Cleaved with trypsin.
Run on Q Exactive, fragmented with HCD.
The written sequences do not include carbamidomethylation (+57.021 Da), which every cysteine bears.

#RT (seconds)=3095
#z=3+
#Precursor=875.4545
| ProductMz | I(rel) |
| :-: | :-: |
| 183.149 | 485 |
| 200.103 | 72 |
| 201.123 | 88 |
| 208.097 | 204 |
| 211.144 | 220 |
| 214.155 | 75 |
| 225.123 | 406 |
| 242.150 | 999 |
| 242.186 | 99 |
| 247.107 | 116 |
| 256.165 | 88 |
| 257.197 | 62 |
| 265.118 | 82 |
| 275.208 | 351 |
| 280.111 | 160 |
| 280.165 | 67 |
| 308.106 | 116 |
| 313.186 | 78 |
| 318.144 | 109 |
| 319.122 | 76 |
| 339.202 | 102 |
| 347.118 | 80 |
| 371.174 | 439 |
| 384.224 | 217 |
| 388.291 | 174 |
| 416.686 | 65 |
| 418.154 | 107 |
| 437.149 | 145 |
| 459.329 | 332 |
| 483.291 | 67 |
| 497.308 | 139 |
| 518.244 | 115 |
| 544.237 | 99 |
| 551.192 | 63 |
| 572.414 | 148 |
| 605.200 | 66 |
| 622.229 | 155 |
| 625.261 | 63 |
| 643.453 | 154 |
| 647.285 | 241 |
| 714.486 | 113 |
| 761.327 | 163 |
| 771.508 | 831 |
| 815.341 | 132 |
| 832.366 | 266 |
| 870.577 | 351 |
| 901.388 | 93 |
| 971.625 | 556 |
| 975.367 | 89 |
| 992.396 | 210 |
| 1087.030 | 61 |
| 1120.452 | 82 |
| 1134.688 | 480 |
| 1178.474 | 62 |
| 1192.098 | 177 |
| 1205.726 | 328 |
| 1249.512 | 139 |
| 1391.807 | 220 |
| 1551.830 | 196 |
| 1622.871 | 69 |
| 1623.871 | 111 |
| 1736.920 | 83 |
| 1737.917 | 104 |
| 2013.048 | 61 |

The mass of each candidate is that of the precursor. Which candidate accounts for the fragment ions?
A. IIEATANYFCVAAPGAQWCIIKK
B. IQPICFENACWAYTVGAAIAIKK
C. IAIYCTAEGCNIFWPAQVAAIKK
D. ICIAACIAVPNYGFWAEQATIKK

Option B, IQPICFENACWAYTVGAAIAIKK.

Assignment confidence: very high, 99%
Fragment matches: b_2 = 242.150, y_8 = 771.508, y_10 = 971.625, internal PI-CO = 183.149, y_11 = 1134.688, internal PIC = 371.174, b_2-NH3 = 225.123, y_2 = 275.208, y_9 = 870.577, y_4 = 459.329, y_12 = 1205.726, internal PICFE = 647.285, internal PI = 211.144, y_13 = 1391.807, y_14 = 1551.830, y_21 2+ = 1192.098, y_3 = 388.291, internal PICFEN = 761.327, internal CF-CO = 280.111, y_6 = 643.453, y_5 = 572.414, internal CFE = 437.149, internal CF = 308.106, internal YT-H2O = 247.107, internal PICF = 518.244, y_7 = 714.486, y_15 iso1 = 1623.871, internal ACW = 418.154, y_16 iso1 = 1737.917, b_3 = 339.202, internal IK = 242.186, internal AAI = 256.165, internal TV = 201.123, y_16 = 1736.920, internal YT = 265.118, internal CW = 347.118, internal GAAI = 313.186, internal CW-CO = 319.122, a_2 = 214.155, internal GAA = 200.103, y_15 = 1622.871, internal CFEN = 551.192, y_2-H2O = 257.197, y_19 2+ = 1087.030